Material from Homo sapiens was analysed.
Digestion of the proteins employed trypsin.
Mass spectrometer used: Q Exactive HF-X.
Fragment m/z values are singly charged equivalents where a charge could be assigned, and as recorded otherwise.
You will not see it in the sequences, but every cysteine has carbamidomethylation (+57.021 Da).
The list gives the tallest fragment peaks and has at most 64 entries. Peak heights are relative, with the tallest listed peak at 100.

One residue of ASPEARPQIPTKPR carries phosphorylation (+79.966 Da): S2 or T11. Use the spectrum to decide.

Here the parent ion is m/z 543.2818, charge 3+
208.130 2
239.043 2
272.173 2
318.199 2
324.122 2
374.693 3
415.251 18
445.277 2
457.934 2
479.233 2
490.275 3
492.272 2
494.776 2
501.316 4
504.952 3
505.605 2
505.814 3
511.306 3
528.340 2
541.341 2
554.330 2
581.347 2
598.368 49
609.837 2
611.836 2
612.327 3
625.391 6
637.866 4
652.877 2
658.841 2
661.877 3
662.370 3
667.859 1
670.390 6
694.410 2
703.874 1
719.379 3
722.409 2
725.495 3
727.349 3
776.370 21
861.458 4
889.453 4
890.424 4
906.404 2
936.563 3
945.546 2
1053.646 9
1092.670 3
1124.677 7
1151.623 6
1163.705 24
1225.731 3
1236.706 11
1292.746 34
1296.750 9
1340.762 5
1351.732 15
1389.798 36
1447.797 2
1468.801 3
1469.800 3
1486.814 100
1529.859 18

The modification is located at S2, i.e. AS[Phospho]PEARPQIPTKPR. The observation of y5 at 598.368, y11 at 1292.746 and y12 at 1389.798 is consistent with S2 and inconsistent with T11.

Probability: 99%
Peak assignments: b2 = 239.043; y2 = 272.173; y4 = 501.316; y5-NH3 = 581.347; y5 = 598.368; y11-H2O++ = 637.866; y8 = 936.563; y9 = 1092.670; y10 = 1163.705; y11 = 1292.746; y12 = 1389.798